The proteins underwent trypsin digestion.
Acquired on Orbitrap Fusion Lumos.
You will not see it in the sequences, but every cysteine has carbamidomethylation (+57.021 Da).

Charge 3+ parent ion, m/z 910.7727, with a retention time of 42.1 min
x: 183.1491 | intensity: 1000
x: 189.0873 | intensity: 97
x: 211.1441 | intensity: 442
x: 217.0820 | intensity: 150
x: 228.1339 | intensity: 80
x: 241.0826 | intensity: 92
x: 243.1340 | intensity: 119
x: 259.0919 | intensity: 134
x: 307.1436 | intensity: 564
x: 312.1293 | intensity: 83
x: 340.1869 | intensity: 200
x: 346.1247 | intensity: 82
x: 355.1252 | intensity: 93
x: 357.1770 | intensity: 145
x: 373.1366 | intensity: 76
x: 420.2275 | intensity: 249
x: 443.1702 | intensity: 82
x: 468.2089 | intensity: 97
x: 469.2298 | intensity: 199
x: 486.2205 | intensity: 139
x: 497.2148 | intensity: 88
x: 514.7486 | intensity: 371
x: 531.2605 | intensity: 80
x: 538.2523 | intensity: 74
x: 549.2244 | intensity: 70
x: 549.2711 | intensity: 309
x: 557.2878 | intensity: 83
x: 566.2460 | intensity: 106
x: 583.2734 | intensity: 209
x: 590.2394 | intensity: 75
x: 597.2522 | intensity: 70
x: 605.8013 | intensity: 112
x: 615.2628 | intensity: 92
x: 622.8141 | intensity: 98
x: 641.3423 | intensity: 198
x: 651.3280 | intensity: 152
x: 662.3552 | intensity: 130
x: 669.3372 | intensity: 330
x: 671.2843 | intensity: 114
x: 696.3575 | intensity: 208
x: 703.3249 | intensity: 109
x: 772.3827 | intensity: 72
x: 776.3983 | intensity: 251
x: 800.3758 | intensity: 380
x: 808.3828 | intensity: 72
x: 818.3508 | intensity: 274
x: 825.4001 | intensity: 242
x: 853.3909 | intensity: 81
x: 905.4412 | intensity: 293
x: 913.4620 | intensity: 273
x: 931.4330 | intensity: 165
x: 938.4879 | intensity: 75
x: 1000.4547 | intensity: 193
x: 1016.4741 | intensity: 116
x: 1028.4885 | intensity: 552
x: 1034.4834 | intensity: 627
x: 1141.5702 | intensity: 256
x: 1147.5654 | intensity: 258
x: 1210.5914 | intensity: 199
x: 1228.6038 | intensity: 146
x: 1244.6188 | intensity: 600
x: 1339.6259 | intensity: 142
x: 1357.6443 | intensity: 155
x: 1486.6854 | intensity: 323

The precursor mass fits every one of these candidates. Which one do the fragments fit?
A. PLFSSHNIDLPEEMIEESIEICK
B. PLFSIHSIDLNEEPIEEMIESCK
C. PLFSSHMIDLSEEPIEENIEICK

C
b and y ions matched to peaks: 6 for A, 2 for B and 20 for C.

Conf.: high, 99%
Annotated peaks: 183.15 [a_2]; 189.09 [internal-SE-CO]; 211.14 [b_2]; 217.08 [internal-SE]; 228.13 [internal-NI]; 241.08 [internal-EE-H2O]; 243.13 [internal-IE]; 259.09 [internal-EE]; 307.14 [y_2]; 312.13 [internal-SSH]; 340.19 [internal-EPI]; 346.12 [internal-SEE]; 355.13 [internal-EEN-H2O]; 357.18 [internal-ENI]; 373.14 [internal-EEN]; 420.23 [y_3]; 443.17 [internal-SSHM]; 469.23 [internal-EEPI]; 486.22 [internal-IEEN]; 497.21 [internal-HMID]; 514.75 [b_9(2+)]; 531.26 [y_4-H2O]; 549.27 [y_4]; 583.27 [internal-PIEEN]; 605.80 [b_11-H2O(2+)]; 622.81 [y_10(2+)]; 641.34 [a_6]; 651.33 [b_6-H2O]; 662.36 [y_5]; 669.34 [b_6]; 696.36 [internal-PIEENI]; 772.38 [a_7]; 776.40 [y_6]; 800.38 [b_7]; 905.44 [y_7]; 913.46 [b_8]; 1016.47 [y_8-H2O]; 1028.49 [b_9]; 1034.48 [y_8]; 1141.57 [b_10]; 1147.57 [y_9]; 1210.59 [b_11-H2O]; 1228.60 [b_11]; 1244.62 [y_10]; 1339.63 [b_12-H2O]; 1357.64 [b_12]; 1486.69 [b_13]